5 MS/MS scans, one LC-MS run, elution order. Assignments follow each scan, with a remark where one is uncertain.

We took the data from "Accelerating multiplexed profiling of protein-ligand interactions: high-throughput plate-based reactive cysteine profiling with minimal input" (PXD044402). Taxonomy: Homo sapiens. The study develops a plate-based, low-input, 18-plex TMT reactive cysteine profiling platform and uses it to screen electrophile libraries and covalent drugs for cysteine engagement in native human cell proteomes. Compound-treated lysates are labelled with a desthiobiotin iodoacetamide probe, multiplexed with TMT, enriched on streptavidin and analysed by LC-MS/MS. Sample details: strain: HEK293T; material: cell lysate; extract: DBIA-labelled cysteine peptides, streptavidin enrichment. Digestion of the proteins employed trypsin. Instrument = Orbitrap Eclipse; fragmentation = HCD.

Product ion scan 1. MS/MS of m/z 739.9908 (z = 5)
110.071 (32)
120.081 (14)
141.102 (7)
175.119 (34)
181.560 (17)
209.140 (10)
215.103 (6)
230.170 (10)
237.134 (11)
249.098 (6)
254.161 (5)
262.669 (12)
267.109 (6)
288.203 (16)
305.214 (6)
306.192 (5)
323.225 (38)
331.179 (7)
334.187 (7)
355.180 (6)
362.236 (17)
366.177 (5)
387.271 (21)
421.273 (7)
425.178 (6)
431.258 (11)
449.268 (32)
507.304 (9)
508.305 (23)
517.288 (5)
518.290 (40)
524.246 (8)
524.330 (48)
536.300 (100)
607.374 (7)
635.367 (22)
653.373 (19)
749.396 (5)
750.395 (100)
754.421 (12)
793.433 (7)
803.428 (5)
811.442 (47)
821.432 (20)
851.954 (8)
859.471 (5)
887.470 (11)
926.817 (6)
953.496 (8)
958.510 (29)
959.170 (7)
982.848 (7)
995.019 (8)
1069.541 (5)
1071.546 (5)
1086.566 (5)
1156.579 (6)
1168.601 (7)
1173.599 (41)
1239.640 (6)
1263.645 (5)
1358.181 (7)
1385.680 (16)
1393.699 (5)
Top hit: (tmtpro)-TTQVPQFILDDFIQNDRAAEC(cam)NIVVTQPR picked at isotope +3
How sure: uncertain, 55%
Also possible: other, uncertain, 45%
Interpreted peaks:
110.071 (32) (unassigned)
120.081 (14) (immonium F)
141.102 (7) (unassigned)
175.119 (34) (y1)
181.560 (17) (unassigned)
209.140 (10) (unassigned)
215.103 (6) (unassigned)
230.170 (10) (unassigned)
237.134 (11) (unassigned)
249.098 (6) (unassigned)
254.161 (5) (y2-H2O)
262.669 (12) (unassigned)
267.109 (6) (unassigned)
288.203 (16) (unassigned)
305.214 (6) (cleaved tag)
306.192 (5) (unassigned)
323.225 (38) (unassigned)
331.179 (7) (unassigned)
334.187 (7) (unassigned)
355.180 (6) (unassigned)
362.236 (17) (unassigned)
366.177 (5) (unassigned)
387.271 (21) (unassigned)
421.273 (7) (unassigned)
425.178 (6) (unassigned)
431.258 (11) (unassigned)
449.268 (32) (unassigned)
507.304 (9) (b2)
508.305 (23) (b2 iso1)
517.288 (5) (unassigned)
518.290 (40) (unassigned)
524.246 (8) (unassigned)
524.330 (48) (unassigned)
536.300 (100) (unassigned)
607.374 (7) (a3)
635.367 (22) (b3)
653.373 (19) (unassigned)
749.396 (5) (unassigned)
750.395 (100) (unassigned)
754.421 (12) (unassigned)
793.433 (7) (unassigned)
803.428 (5) (unassigned)
811.442 (47) (unassigned)
821.432 (20) (unassigned)
851.954 (8) (unassigned)
859.471 (5) (unassigned)
887.470 (11) (unassigned)
926.817 (6) (unassigned)
953.496 (8) (unassigned)
958.510 (29) (unassigned)
959.170 (7) (unassigned)
982.848 (7) (unassigned)
995.019 (8) (unassigned)
1069.541 (5) (y9-NH3)
1071.546 (5) (unassigned)
1086.566 (5) (y9)
1156.579 (6) (unassigned)
1168.601 (7) (b17++)
1173.599 (41) (unassigned)
1239.640 (6) (b19++)
1263.645 (5) (unassigned)
1358.181 (7) (unassigned)
1385.680 (16) (unassigned)
1393.699 (5) (unassigned)

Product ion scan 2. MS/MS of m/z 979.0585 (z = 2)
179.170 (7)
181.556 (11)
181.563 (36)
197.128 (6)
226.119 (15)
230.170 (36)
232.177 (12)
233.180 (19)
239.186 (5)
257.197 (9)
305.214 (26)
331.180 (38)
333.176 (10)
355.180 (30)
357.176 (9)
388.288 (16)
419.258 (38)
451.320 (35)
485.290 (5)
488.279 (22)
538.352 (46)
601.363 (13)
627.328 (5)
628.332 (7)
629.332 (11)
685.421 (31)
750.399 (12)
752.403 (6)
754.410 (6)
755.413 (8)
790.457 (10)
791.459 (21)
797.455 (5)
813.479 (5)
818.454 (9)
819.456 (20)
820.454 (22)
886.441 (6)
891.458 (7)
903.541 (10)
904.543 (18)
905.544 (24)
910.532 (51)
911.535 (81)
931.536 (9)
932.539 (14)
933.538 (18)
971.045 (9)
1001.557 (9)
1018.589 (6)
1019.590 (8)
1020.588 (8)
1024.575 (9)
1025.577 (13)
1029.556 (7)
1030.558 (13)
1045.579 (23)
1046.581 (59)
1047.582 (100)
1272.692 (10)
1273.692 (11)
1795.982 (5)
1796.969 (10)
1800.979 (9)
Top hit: IK(tmtpro)NC(cam)LNPQFSK(tmtpro)
How sure: probable, 90%
Mods: a TMTpro tag on K2, carbamidomethylation on C4 and a TMTpro tag on K11
Chemical formula: C75[13C]14H147N19[15N]4O23S
Residues the ladder does not order: I1-L5
Interpreted peaks:
179.170 (7) (unassigned)
181.556 (11) (unassigned)
181.563 (36) (unassigned)
197.128 (6) (unassigned)
226.119 (15) (unassigned)
230.170 (36) (unassigned)
232.177 (12) (unassigned)
233.180 (19) (unassigned)
239.186 (5) (unassigned)
257.197 (9) (unassigned)
305.214 (26) (cleaved tag)
331.180 (38) (unassigned)
333.176 (10) (unassigned)
355.180 (30) (unassigned)
357.176 (9) (unassigned)
388.288 (16) (unassigned)
419.258 (38) (unassigned)
451.320 (35) (y1)
485.290 (5) (unassigned)
488.279 (22) (unassigned)
538.352 (46) (y2)
601.363 (13) (unassigned)
627.328 (5) (unassigned)
628.332 (7) (unassigned)
629.332 (11) (unassigned)
685.421 (31) (y3)
750.399 (12) (unassigned)
752.403 (6) (unassigned)
754.410 (6) (unassigned)
755.413 (8) (unassigned)
790.457 (10) (unassigned)
791.459 (21) (unassigned)
797.455 (5) (unassigned)
813.479 (5) (y4)
818.454 (9) (unassigned)
819.456 (20) (unassigned)
820.454 (22) (unassigned)
886.441 (6) (unassigned)
891.458 (7) (unassigned)
903.541 (10) (unassigned)
904.543 (18) (unassigned)
905.544 (24) (unassigned)
910.532 (51) (y5)
911.535 (81) (unassigned)
931.536 (9) (unassigned)
932.539 (14) (unassigned)
933.538 (18) (unassigned)
971.045 (9) (unassigned)
1001.557 (9) (unassigned)
1018.589 (6) (unassigned)
1019.590 (8) (unassigned)
1020.588 (8) (unassigned)
1024.575 (9) (y6)
1025.577 (13) (unassigned)
1029.556 (7) (unassigned)
1030.558 (13) (b6-NH3)
1045.579 (23) (unassigned)
1046.581 (59) (unassigned)
1047.582 (100) (unassigned)
1272.692 (10) (unassigned)
1273.692 (11) (unassigned)
1795.982 (5) (unassigned)
1796.969 (10) (unassigned)
1800.979 (9) (unassigned)

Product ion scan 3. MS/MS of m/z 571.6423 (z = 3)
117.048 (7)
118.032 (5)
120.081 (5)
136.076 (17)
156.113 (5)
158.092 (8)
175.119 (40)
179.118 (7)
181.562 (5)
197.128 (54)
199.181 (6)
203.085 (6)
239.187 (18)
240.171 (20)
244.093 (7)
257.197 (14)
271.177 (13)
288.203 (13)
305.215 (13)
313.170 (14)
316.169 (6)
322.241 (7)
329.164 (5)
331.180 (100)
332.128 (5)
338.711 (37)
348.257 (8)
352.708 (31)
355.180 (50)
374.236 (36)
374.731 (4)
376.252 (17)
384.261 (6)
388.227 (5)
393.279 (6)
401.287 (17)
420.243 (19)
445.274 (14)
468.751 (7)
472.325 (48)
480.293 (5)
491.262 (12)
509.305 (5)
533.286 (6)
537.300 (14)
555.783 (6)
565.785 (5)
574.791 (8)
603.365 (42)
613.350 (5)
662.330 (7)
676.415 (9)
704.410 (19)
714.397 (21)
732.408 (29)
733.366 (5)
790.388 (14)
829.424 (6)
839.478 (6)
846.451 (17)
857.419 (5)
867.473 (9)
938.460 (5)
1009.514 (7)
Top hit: (tmtpro)-ALNENSLESYLR
How sure: favoured, 65%
Also possible: (tmtpro)-EM(ox)QSQSVMLALR, outside chance, 5%; other, outside chance, 30%
Interpreted peaks (top candidate):
117.048 (7) (unassigned)
118.032 (5) (unassigned)
120.081 (5) (unassigned)
136.076 (17) (immonium Y)
156.113 (5) (unassigned)
158.092 (8) (y1-NH3)
175.119 (40) (y1)
179.118 (7) (unassigned)
181.562 (5) (unassigned)
197.128 (54) (unassigned)
199.181 (6) (unassigned)
203.085 (6) (unassigned)
239.187 (18) (unassigned)
240.171 (20) (unassigned)
244.093 (7) (unassigned)
257.197 (14) (unassigned)
271.177 (13) (y2-NH3)
288.203 (13) (y2)
305.215 (13) (cleaved tag)
313.170 (14) (unassigned)
316.169 (6) (unassigned)
322.241 (7) (unassigned)
329.164 (5) (unassigned)
331.180 (100) (unassigned)
332.128 (5) (unassigned)
338.711 (37) (unassigned)
348.257 (8) (a1)
352.708 (31) (unassigned)
355.180 (50) (unassigned)
374.236 (36) (unassigned)
374.731 (4) (unassigned)
376.252 (17) (b1)
384.261 (6) (unassigned)
388.227 (5) (unassigned)
393.279 (6) (unassigned)
401.287 (17) (unassigned)
420.243 (19) (unassigned)
445.274 (14) (unassigned)
468.751 (7) (unassigned)
472.325 (48) (unassigned)
480.293 (5) (unassigned)
491.262 (12) (y8++)
509.305 (5) (unassigned)
533.286 (6) (unassigned)
537.300 (14) (unassigned)
555.783 (6) (y9++)
565.785 (5) (unassigned)
574.791 (8) (unassigned)
603.365 (42) (unassigned)
613.350 (5) (unassigned)
662.330 (7) (unassigned)
676.415 (9) (unassigned)
704.410 (19) (unassigned)
714.397 (21) (b4-H2O)
732.408 (29) (b4)
733.366 (5) (unassigned)
790.388 (14) (unassigned)
829.424 (6) (b5-NH3)
839.478 (6) (unassigned)
846.451 (17) (b5)
857.419 (5) (unassigned)
867.473 (9) (y7)
938.460 (5) (unassigned)
1009.514 (7) (unassigned)

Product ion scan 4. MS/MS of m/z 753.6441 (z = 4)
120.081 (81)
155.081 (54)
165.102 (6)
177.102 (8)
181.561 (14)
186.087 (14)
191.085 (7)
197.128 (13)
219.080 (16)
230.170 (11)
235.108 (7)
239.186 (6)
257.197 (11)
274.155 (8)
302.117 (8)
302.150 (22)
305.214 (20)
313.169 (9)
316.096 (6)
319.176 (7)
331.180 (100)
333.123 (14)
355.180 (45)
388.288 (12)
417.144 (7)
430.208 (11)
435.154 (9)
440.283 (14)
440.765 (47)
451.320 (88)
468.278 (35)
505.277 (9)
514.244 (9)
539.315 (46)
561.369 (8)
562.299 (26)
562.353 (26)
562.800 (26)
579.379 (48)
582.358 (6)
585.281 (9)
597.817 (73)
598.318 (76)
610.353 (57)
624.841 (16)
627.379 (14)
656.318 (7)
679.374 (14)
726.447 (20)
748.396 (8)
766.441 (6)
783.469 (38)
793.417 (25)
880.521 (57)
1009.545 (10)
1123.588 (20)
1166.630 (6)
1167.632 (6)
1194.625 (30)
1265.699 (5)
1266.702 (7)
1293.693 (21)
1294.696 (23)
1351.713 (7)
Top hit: (tmtpro)-VRYAAC(cam)NAVGQMATDFAPGFQK(tmtpro) picked at isotope +1
How sure: outside chance, 30%
Also possible: (tmtpro)-VRYAAC(cam)N(deam)AVGQMATDFAPGFQK(tmtpro), outside chance, 25%; other, uncertain, 45%
Interpreted peaks (top candidate):
120.081 (81) (immonium F)
155.081 (54) (unassigned)
165.102 (6) (unassigned)
177.102 (8) (unassigned)
181.561 (14) (unassigned)
186.087 (14) (unassigned)
191.085 (7) (unassigned)
197.128 (13) (unassigned)
219.080 (16) (unassigned)
230.170 (11) (unassigned)
235.108 (7) (unassigned)
239.186 (6) (unassigned)
257.197 (11) (unassigned)
274.155 (8) (unassigned)
302.117 (8) (unassigned)
302.150 (22) (internal PGF)
305.214 (20) (cleaved tag)
313.169 (9) (unassigned)
316.096 (6) (unassigned)
319.176 (7) (unassigned)
331.180 (100) (unassigned)
333.123 (14) (unassigned)
355.180 (45) (unassigned)
388.288 (12) (unassigned)
417.144 (7) (unassigned)
430.208 (11) (internal PGFQ)
435.154 (9) (unassigned)
440.283 (14) (unassigned)
440.765 (47) (y5++)
451.320 (88) (y1)
468.278 (35) (unassigned)
505.277 (9) (unassigned)
514.244 (9) (unassigned)
539.315 (46) (unassigned)
561.369 (8) (y2-H2O)
562.299 (26) (unassigned)
562.353 (26) (y2-NH3)
562.800 (26) (unassigned)
579.379 (48) (y2)
582.358 (6) (unassigned)
585.281 (9) (unassigned)
597.817 (73) (unassigned)
598.318 (76) (unassigned)
610.353 (57) (unassigned)
624.841 (16) (unassigned)
627.379 (14) (unassigned)
656.318 (7) (unassigned)
679.374 (14) (unassigned)
726.447 (20) (y3)
748.396 (8) (unassigned)
766.441 (6) (y4-NH3)
783.469 (38) (y4)
793.417 (25) (unassigned)
880.521 (57) (y5)
1009.545 (10) (unassigned)
1123.588 (20) (unassigned)
1166.630 (6) (unassigned)
1167.632 (6) (unassigned)
1194.625 (30) (unassigned)
1265.699 (5) (unassigned)
1266.702 (7) (unassigned)
1293.693 (21) (unassigned)
1294.696 (23) (unassigned)
1351.713 (7) (unassigned)

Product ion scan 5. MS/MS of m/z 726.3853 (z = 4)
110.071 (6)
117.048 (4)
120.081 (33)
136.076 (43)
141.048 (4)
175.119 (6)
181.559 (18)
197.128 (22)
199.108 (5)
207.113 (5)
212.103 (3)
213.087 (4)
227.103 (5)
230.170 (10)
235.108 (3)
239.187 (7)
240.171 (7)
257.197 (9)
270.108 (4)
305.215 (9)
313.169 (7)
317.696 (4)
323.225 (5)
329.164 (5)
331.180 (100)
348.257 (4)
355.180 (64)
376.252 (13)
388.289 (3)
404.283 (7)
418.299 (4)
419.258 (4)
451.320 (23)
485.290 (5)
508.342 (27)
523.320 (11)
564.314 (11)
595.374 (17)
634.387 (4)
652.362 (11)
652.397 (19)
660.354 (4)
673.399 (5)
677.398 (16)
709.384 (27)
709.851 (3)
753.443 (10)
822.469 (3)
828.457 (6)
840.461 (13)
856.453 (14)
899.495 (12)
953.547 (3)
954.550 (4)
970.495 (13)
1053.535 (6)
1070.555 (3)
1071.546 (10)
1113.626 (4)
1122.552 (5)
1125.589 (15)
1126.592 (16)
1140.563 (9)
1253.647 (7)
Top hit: (tmtpro)-VC(cam)LYLTSC(cam)VNYVPEPENSALLR picked at isotope +1
How sure: favoured, 75%
Also possible: (tmtpro)-VC(cam)LYLTSC(cam)VN(deam)YVPEPENSALLR, outside chance, 5%; other, outside chance, 20%
Interpreted peaks (top candidate):
110.071 (6) (unassigned)
117.048 (4) (unassigned)
120.081 (33) (unassigned)
136.076 (43) (immonium Y)
141.048 (4) (unassigned)
175.119 (6) (y1)
181.559 (18) (unassigned)
197.128 (22) (unassigned)
199.108 (5) (unassigned)
207.113 (5) (unassigned)
212.103 (3) (unassigned)
213.087 (4) (unassigned)
227.103 (5) (unassigned)
230.170 (10) (unassigned)
235.108 (3) (unassigned)
239.187 (7) (unassigned)
240.171 (7) (unassigned)
257.197 (9) (unassigned)
270.108 (4) (unassigned)
305.215 (9) (cleaved tag)
313.169 (7) (unassigned)
317.696 (4) (unassigned)
323.225 (5) (unassigned)
329.164 (5) (unassigned)
331.180 (100) (unassigned)
348.257 (4) (unassigned)
355.180 (64) (unassigned)
376.252 (13) (unassigned)
388.289 (3) (unassigned)
404.283 (7) (b1)
418.299 (4) (unassigned)
419.258 (4) (unassigned)
451.320 (23) (unassigned)
485.290 (5) (unassigned)
508.342 (27) (unassigned)
523.320 (11) (unassigned)
564.314 (11) (b2)
595.374 (17) (unassigned)
634.387 (4) (unassigned)
652.362 (11) (unassigned)
652.397 (19) (unassigned)
660.354 (4) (unassigned)
673.399 (5) (y6)
677.398 (16) (b3)
709.384 (27) (unassigned)
709.851 (3) (unassigned)
753.443 (10) (unassigned)
822.469 (3) (unassigned)
828.457 (6) (unassigned)
840.461 (13) (b4)
856.453 (14) (unassigned)
899.495 (12) (y8)
953.547 (3) (b5)
954.550 (4) (b5 iso1)
970.495 (13) (unassigned)
1053.535 (6) (unassigned)
1070.555 (3) (unassigned)
1071.546 (10) (unassigned)
1113.626 (4) (unassigned)
1122.552 (5) (unassigned)
1125.589 (15) (y10)
1126.592 (16) (y10 iso1)
1140.563 (9) (unassigned)
1253.647 (7) (unassigned)